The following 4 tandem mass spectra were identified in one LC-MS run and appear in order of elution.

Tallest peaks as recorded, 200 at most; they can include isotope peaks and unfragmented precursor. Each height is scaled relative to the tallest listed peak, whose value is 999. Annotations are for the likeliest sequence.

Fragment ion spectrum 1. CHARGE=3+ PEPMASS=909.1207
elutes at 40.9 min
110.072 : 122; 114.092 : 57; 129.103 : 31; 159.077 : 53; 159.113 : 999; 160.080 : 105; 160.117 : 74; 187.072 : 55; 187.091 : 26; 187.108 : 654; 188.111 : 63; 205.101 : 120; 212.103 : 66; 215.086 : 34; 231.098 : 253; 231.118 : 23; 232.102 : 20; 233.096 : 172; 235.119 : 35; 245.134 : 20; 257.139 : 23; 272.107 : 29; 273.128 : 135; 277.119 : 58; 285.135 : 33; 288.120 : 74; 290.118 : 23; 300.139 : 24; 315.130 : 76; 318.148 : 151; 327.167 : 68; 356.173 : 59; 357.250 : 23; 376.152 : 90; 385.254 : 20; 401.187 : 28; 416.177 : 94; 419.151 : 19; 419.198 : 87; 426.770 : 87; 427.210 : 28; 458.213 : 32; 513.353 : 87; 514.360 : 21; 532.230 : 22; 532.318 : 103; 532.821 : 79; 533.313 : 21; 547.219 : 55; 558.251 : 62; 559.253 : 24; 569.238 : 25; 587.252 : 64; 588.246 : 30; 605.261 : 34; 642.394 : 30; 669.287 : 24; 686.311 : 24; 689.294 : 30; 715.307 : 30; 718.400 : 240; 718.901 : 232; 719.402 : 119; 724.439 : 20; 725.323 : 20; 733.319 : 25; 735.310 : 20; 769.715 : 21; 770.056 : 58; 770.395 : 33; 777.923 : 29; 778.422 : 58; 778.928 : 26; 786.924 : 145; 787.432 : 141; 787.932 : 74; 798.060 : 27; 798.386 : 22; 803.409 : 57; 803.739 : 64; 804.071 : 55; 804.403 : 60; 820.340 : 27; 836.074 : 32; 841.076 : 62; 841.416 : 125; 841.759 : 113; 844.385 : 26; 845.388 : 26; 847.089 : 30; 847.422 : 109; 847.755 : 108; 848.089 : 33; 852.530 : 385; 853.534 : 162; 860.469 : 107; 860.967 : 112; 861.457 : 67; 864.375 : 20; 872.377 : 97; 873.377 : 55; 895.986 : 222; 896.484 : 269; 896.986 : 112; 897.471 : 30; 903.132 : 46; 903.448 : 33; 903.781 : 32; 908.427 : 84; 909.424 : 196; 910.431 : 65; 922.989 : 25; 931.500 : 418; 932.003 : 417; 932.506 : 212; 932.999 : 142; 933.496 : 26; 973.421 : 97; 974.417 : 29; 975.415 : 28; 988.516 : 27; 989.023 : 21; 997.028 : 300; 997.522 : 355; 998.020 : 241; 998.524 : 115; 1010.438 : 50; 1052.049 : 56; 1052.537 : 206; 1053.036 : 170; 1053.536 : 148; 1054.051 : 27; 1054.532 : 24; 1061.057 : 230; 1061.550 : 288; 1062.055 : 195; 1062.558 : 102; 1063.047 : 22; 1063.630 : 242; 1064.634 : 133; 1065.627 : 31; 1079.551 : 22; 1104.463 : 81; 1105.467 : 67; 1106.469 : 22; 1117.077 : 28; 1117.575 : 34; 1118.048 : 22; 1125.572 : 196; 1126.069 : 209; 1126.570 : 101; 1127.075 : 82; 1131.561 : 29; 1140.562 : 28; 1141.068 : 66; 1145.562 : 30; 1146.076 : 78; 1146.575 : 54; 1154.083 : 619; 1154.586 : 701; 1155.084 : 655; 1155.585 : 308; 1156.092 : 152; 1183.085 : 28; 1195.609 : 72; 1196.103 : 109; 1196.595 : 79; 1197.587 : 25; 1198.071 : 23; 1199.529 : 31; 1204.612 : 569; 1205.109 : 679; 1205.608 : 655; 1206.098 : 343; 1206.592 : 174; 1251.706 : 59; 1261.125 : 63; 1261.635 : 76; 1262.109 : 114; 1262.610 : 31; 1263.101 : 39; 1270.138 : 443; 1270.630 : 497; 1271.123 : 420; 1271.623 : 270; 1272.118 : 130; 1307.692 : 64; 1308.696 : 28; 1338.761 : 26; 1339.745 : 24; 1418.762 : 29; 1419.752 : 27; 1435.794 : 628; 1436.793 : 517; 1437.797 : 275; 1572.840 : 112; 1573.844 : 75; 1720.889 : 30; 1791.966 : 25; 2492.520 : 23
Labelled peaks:
* 357.25 = y3 +PIK
* 513.35 = y4 +R
* 642.39 = y5 +E
* 852.53 = y7 +PL
* 426.77 = y7++
* 1063.63 = y9 +PN
* 532.32 = y9++
* 1251.71 = y11 +ST
* 1435.79 = y13 +PS
* 718.40 = y13++
* 1572.84 = y14 +H
* 786.92 = y14++
* 860.47 = y15++ +F
* 895.99 = y16++ +A
* 931.50 = y17++ +A
* 997.03 = y18++ +M
* 1061.06 = y19++ +Q
* 1125.57 = y20++ +E
* 1154.08 = y21++ +G
* 1204.61 = y22++ +T
* 803.41 = y22+++
* 1270.14 = y23++ +M
* 847.09 = y23+++
* 187.11 = b2 +SV
* 318.15 = b3 +M
* 419.20 = b4 +T
* 605.26 = b6 +GE
* 733.32 = b7 +Q
* 129.10 = y1-H2O
* 1418.76 = y13-NH3
* 777.92 = y14-H2O++
* 778.42 = y14-NH3++
* 922.99 = y17-NH3++
* 988.52 = y18-NH3++
* 1052.05 = y19-H2O++
* 1052.54 = y19-NH3++
* 1145.56 = y21-NH3++
* 1195.61 = y22-H2O++
* 1261.13 = y23-H2O++
* 300.14 = b3-H2O
* 401.19 = b4-H2O
* 458.21 = b5-H2O
* 587.25 = b6-H2O
* 715.31 = b7-H2O
* 159.11 = a2
* 903.45 = precursor-NH3+++
* 159.08 = internal TG
* 187.07 = internal GE
* 205.10 = internal MT-CO
* 212.10 = internal PN
* 215.09 = internal MT-H2O
* 231.12 = internal VM
* 233.10 = internal MT
* 235.12 = internal HP
* 257.14 = internal FH-CO
* 272.11 = internal MTG-H2O
* 285.14 = internal FH
* 288.12 = internal TGE
* 290.12 = internal MTG
* 315.13 = internal GEQ
* 356.17 = internal AFH
* 416.18 = internal TGEQ
* 427.21 = internal AAFH
* 110.07 = imm(H)
* 160.12 = a2 isotope
* 188.11 = b2 isotope
* 514.36 = y4 isotope
* 532.82 = y9++ isotope
* 718.90 = y13++ isotope
* 719.40 = y13++ 2nd isotope
* 778.93 = y14-NH3++ isotope
* 787.43 = y14++ isotope
* 787.93 = y14++ 2nd isotope
* 803.74 = y22+++ isotope
* 804.07 = y22+++ 2nd isotope
* 804.40 = y22+++ 3rd isotope
* 853.53 = y7 isotope
* 860.97 = y15++ isotope
* 896.48 = y16++ isotope
* 896.99 = y16++ 2nd isotope
* 903.78 = precursor-NH3+++ isotope
* 932.00 = y17++ isotope
* 932.51 = y17++ 2nd isotope
* 989.02 = y18-NH3++ isotope
* 997.52 = y18++ isotope
* 998.02 = y18++ 2nd isotope
* 998.52 = y18++ 3rd isotope
* 1053.04 = y19-NH3++ isotope
* 1053.54 = y19-NH3++ 2nd isotope
* 1061.55 = y19++ isotope
* 1062.06 = y19++ 2nd isotope
* 1062.56 = y19++ 3rd isotope
* 1064.63 = y9 isotope
* 1126.07 = y20++ isotope
* 1126.57 = y20++ 2nd isotope
* 1127.08 = y20++ 3rd isotope
* 1154.59 = y21++ isotope
* 1155.08 = y21++ 2nd isotope
* 1155.59 = y21++ 3rd isotope
* 1196.10 = y22-H2O++ isotope
* 1196.60 = y22-H2O++ 2nd isotope
* 1205.11 = y22++ isotope
* 1205.61 = y22++ 2nd isotope
* 1261.64 = y23-H2O++ isotope
* 1270.63 = y23++ isotope
* 1271.12 = y23++ 2nd isotope
* 1271.62 = y23++ 3rd isotope
* 1436.79 = y13 isotope
* 1437.80 = y13 2nd isotope
* 1573.84 = y14 isotope
Candidate: SVMTGEQMAAFHPSSTPNPLERPIK
Certainty: near certain
Share of listed intensity explained: 79% | Source protein: Rho GTPase-activating protein 25 (ARHGAP25, P42331) | Taxon: Homo sapiens

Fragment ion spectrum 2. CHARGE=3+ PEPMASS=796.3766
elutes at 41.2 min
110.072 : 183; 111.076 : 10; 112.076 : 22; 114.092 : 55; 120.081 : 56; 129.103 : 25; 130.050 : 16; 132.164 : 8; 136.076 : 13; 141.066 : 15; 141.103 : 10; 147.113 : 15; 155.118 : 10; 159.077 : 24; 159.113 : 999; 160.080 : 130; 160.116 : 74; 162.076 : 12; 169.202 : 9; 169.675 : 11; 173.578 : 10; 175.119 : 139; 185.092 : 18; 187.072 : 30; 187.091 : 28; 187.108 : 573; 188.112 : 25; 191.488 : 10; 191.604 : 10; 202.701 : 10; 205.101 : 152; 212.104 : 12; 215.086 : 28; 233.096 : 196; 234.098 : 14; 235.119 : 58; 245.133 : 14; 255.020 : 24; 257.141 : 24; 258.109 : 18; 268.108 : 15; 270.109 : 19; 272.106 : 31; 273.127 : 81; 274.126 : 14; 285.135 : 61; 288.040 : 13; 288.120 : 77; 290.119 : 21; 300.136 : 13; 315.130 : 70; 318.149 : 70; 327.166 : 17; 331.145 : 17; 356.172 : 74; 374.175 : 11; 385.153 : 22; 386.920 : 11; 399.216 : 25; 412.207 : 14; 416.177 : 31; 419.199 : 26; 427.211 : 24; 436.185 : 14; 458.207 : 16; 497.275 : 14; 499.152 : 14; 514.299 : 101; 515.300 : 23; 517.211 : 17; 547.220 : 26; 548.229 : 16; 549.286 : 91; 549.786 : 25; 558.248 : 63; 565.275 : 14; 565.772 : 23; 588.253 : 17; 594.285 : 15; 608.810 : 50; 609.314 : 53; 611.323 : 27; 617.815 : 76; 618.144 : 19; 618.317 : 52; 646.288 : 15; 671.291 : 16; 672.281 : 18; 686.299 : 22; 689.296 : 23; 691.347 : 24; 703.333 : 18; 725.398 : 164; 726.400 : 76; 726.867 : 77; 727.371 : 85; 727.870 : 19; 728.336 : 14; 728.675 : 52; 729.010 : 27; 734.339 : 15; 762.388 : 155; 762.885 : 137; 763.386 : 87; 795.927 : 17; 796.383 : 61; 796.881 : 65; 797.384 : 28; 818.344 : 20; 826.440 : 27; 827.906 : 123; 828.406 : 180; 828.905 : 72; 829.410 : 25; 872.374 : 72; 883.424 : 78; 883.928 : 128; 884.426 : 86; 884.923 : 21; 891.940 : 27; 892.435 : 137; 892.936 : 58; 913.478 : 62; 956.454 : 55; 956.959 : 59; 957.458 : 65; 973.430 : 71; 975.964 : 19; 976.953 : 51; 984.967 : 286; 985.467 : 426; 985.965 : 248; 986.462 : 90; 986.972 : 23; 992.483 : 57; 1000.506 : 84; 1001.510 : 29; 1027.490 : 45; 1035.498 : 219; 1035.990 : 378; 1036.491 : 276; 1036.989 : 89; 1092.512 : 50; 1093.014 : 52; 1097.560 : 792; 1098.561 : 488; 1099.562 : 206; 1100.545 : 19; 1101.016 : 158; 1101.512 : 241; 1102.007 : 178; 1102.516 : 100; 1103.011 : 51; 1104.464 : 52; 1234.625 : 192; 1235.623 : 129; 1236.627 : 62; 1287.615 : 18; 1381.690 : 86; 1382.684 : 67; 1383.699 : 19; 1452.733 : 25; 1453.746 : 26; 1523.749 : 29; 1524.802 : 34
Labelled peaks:
* 175.12 = y1 +R
* 514.30 = y4 +PLE
* 725.40 = y6 +PN
* 826.44 = y7 +T
* 913.48 = y8 +S
* 1000.51 = y9 +S
* 1097.56 = y10 +P
* 549.29 = y10++
* 1234.63 = y11 +H
* 617.82 = y11++
* 1381.69 = y12 +F
* 691.35 = y12++
* 1452.73 = y13 +A
* 726.87 = y13++
* 1523.75 = y14 +A
* 762.39 = y14++
* 827.91 = y15++ +M
* 891.94 = y16++ +Q
* 956.45 = y17++ +E
* 984.97 = y18++ +G
* 1035.50 = y19++ +T
* 1101.02 = y20++ +M
* 734.34 = y20+++
* 187.11 = b2 +SV
* 318.15 = b3 +M
* 419.20 = b4 +T
* 497.28 = y4-NH3
* 611.32 = y5-NH3
* 608.81 = y11-H2O++
* 883.42 = y16-NH3++
* 975.96 = y18-H2O++
* 1092.51 = y20-NH3++
* 300.14 = b3-H2O
* 458.21 = b5-H2O
* 159.11 = a2
* 796.38 = precursor+++
* 141.07 = internal TG-H2O
* 159.08 = internal TG
* 185.09 = internal PS
* 187.07 = internal GE
* 205.10 = internal MT-CO
* 212.10 = internal PN
* 215.09 = internal MT-H2O
* 233.10 = internal MT
* 235.12 = internal HP
* 257.14 = internal FH-CO
* 258.11 = internal EQ
* 270.11 = internal TGE-H2O
* 272.11 = internal MTG-H2O
* 285.14 = internal FH
* 288.12 = internal TGE
* 290.12 = internal MTG
* 315.13 = internal GEQ
* 331.15 = internal QMA
* 356.17 = internal AFH
* 416.18 = internal TGEQ
* 427.21 = internal AAFH
* 110.07 = imm(H)
* 120.08 = imm(F)
* 111.08 = imm(H) isotope
* 160.12 = a2 isotope
* 188.11 = b2 isotope
* 234.10 = internal MT isotope
* 515.30 = y4 isotope
* 549.79 = y10++ isotope
* 609.31 = y11-H2O++ isotope
* 618.32 = y11++ isotope
* 726.40 = y6 isotope
* 727.37 = y13++ isotope
* 727.87 = y13++ 2nd isotope
* 762.89 = y14++ isotope
* 763.39 = y14++ 2nd isotope
* 828.41 = y15++ isotope
* 828.91 = y15++ 2nd isotope
* 829.41 = y15++ 3rd isotope
* 883.93 = y16-NH3++ isotope
* 884.43 = y16-NH3++ 2nd isotope
* 884.92 = y16-NH3++ 3rd isotope
* 956.96 = y17++ isotope
* 957.46 = y17++ 2nd isotope
* 985.47 = y18++ isotope
* 985.97 = y18++ 2nd isotope
* 986.46 = y18++ 3rd isotope
* 1001.51 = y9 isotope
* 1093.01 = y20-NH3++ isotope
* 1098.56 = y10 isotope
* 1099.56 = y10 2nd isotope
* 1101.51 = y20++ isotope
* 1102.01 = y20++ 2nd isotope
* 1102.52 = y20++ 3rd isotope
* 1235.62 = y11 isotope
* 1236.63 = y11 2nd isotope
* 1382.68 = y12 isotope
* 1383.70 = y12 2nd isotope
* 1453.75 = y13 isotope
Candidate: SVMTGEQMAAFHPSSTPNPLER
Certainty: near certain
Share of listed intensity explained: 79% | Source protein: Rho GTPase-activating protein 25 (ARHGAP25, P42331) | Taxon: Homo sapiens

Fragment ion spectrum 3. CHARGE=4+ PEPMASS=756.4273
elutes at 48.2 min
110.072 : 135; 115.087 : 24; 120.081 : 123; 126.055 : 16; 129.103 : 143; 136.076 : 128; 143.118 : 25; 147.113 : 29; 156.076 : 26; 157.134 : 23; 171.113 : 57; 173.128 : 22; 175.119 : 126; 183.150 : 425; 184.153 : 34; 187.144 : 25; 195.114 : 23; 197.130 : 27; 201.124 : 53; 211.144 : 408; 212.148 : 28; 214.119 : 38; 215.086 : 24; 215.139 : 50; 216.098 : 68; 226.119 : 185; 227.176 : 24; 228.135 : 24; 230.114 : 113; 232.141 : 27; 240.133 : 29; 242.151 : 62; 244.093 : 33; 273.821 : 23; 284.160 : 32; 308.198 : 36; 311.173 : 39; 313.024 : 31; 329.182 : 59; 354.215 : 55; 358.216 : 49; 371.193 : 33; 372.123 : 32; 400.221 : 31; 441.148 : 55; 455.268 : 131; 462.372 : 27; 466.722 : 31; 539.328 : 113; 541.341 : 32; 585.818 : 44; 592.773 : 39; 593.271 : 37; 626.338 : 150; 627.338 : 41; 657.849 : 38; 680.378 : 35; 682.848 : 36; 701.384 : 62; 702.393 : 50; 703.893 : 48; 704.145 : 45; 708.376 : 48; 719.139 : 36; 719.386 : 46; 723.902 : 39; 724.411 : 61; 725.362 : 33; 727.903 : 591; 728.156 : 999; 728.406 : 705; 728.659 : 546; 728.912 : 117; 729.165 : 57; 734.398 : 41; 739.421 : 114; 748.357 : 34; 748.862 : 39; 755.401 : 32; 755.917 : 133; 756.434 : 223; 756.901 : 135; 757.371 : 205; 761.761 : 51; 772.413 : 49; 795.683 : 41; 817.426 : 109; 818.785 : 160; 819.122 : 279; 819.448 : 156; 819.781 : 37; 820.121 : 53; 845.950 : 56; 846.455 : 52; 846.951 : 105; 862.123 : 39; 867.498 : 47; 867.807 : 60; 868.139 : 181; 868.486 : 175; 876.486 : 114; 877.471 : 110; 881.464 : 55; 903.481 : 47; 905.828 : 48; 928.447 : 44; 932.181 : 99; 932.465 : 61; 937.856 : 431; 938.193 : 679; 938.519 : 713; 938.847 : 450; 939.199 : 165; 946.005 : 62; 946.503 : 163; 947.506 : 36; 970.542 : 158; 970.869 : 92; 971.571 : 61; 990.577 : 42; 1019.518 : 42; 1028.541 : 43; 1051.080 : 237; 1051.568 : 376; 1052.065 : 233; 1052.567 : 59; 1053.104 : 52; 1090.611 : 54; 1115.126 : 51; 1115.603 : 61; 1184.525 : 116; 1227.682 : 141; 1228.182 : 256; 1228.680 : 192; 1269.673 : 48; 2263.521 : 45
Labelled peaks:
* 175.12 = y1 +R
* 626.34 = y5
* 739.42 = y6 +L
* 876.49 = y7 +H
* 1090.61 = y9 +TL
* 1227.68 = y10 +H
* 657.85 = y11++ +S
* 708.38 = y12++ +T
* 772.41 = y13++ +Q
* 845.95 = y14++ +F
* 946.01 = y16++ +SL
* 1051.08 = y18++ +PL
* 1115.13 = y19++ +K
* 818.79 = y21+++ +PQ
* 867.81 = y22+++ +F
* 937.86 = y24+++ +PL
* 727.90 = y25++++ +P
* 211.14 = b2 +IP
* 308.20 = b3 +P
* 761.76 = b20+++
* 971.57 = y8-H2O
* 183.15 = a2
* 354.22 = internal PQK
* 358.22 = internal PLF
* 455.27 = internal PPLF
* 680.38 = internal PPLFPQ
* 110.07 = imm(H)
* 120.08 = imm(F)
* 184.15 = a2 isotope
* 212.15 = b2 isotope
* 627.34 = y5 isotope
* 728.16 = y25++++ isotope
* 728.41 = y25++++ 2nd isotope
* 728.66 = y25++++ 3rd isotope
* 819.12 = y21+++ isotope
* 846.46 = y14++ isotope
* 846.95 = y14++ 2nd isotope
* 868.14 = y22+++ isotope
* 938.19 = y24+++ isotope
* 938.52 = y24+++ 2nd isotope
* 938.85 = y24+++ 3rd isotope
* 946.50 = y16++ isotope
* 1228.68 = y10 isotope
Candidate: IPPLFPQKPLSLFQTSHTLHLSHLNR selected as M+1
Certainty: very likely
Share of listed intensity explained: 59% | Source protein: Cell cycle and apoptosis regulator protein 2 (CCAR2, Q8N163) | Taxon: Homo sapiens

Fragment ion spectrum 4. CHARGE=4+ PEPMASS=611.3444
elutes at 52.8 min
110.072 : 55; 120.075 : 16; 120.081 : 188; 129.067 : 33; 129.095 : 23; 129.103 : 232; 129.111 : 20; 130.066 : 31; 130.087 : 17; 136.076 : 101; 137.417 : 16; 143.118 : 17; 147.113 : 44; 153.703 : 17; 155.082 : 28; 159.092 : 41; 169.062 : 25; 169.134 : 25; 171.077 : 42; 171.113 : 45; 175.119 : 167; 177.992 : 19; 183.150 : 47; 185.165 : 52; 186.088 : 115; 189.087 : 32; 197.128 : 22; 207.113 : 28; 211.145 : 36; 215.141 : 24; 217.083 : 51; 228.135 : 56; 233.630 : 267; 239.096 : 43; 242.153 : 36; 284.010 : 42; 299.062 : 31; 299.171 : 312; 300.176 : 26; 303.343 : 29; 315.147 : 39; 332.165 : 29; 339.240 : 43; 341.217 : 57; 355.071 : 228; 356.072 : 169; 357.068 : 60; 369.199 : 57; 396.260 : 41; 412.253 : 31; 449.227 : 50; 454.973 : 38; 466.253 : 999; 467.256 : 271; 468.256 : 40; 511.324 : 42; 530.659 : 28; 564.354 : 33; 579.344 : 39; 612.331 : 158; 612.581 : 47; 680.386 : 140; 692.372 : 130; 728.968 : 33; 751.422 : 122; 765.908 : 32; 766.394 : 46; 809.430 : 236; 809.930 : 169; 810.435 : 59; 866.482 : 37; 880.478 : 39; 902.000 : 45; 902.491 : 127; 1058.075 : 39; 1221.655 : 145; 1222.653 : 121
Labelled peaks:
* 175.12 = y1 +R
* 369.20 = y3 +GH
* 466.25 = y4 +P
* 233.63 = y4++
* 579.34 = y5 +L
* 680.39 = y6 +T
* 751.42 = y7 +A
* 1221.66 = y11
* 902.00 = y16++
* 171.11 = b2 +IG
* 299.17 = b3 +Q
* 412.25 = b4 +L
* 511.32 = b5 +V
* 449.23 = y4-NH3
* 143.12 = a2
* 155.08 = internal GP
* 183.15 = internal PL-CO
* 186.09 = internal GQ
* 197.13 = internal TL-H2O
* 211.15 = internal PL
* 215.14 = internal TL
* 228.14 = internal VQ
* 242.15 = internal QL
* 315.15 = internal QW
* 339.24 = internal PLK
* 341.22 = internal QLV
* 396.26 = internal GPLK
* 110.07 = imm(H)
* 159.09 = imm(W)
* 300.18 = b3 isotope
* 467.26 = y4 isotope
* 468.26 = y4 2nd isotope
* 1222.65 = y11 isotope
Candidate: IGQLVQWGPLKPLMEATLPGHR selected as M+1
Certainty: very likely
Share of listed intensity explained: 55% | Source protein: Sialidase-3 (NEU3, Q9UQ49) | Taxon: Homo sapiens

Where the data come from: Sample organism: Homo sapiens. Digested with trypsin. How were the ions fragmented? By HCD.